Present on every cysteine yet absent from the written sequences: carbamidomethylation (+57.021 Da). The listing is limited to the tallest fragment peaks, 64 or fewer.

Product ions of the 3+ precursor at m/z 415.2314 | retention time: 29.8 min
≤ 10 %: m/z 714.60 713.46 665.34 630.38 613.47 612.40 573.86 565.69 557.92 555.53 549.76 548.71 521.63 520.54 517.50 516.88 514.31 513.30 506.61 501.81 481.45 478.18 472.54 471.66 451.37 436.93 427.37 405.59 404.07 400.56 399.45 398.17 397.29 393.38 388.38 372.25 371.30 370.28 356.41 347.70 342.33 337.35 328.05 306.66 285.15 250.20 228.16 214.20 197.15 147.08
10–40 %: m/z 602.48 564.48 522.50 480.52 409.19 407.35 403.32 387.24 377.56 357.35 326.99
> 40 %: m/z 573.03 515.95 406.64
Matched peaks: 147.08 -> y1, 214.20 -> b2, 285.15 -> b3, 357.35 -> y7++ or b7-H2O++, 406.64 -> y8++, 480.52 -> y9++, 515.95 -> y10++, 573.03 -> y11++, 612.40 -> y6
Candidates, best first:
1. VNAFVTVSHAAK - 0.99
Elemental formula: C56H90N16O16; Theoretical neutral mass: 1242.6721 Da; Mass error: +0.2 ppm; Matched intensity: 43%; Backbone bonds with an ion: 6 of 11; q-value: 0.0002; Protein: Capsular polysaccharide biosynthesis protein CapI (capI, A0A0H3KA17); Residues: 148-159; Protein's organism: Staphylococcus aureus; Observed mass: 1242.672 Da

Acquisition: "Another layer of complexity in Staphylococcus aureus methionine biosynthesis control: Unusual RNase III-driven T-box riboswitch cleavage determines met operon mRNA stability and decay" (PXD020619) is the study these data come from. The sample was prepared from Staphylococcus aureus subsp. aureus str. Newman. Proteins were cut into peptides with trypsin. Fragmentation was done with CID. The fragment scans are low resolution (about ±0.5 m/z).